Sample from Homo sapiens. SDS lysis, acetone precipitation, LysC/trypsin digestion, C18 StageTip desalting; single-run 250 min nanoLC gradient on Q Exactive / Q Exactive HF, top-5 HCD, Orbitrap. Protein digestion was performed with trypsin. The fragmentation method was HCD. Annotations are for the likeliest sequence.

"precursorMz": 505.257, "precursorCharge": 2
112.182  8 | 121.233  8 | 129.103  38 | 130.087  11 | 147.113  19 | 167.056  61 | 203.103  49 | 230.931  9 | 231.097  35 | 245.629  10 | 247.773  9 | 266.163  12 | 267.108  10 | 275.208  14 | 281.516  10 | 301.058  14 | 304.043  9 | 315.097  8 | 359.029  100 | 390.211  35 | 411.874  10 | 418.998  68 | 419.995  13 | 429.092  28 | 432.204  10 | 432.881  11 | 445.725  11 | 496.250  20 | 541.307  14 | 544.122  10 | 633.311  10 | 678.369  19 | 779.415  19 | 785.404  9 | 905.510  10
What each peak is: y(1)-H2O+ at 129.103; y(1)-NH3+ at 130.087; y(1)+ at 147.113; a(2)+ at 203.103; b(2)+ at 231.097; y(2)+ at 275.208; y(6)++ at 390.211; b(7)++ at 432.204; y(7)-H2O++ at 445.725; p-H2O++ at 496.250; y(4)+ at 541.307; y(5)+ at 678.369; y(6)+ at 779.415
Candidate peptides:
* TETHEHKK (confidence 99%)
Modified residues: none
Elemental formula: C42H68N14O15
Explained intensity: 40%
Protein match: Inositol hexakisphosphate and diphosphoinositol-pentakisphosphate kinase 2 (PPIP5K2, O43314)
Precursor neutral mass: 1008.499 Da
Residues the ladder does not order: T1-E2, E5-H6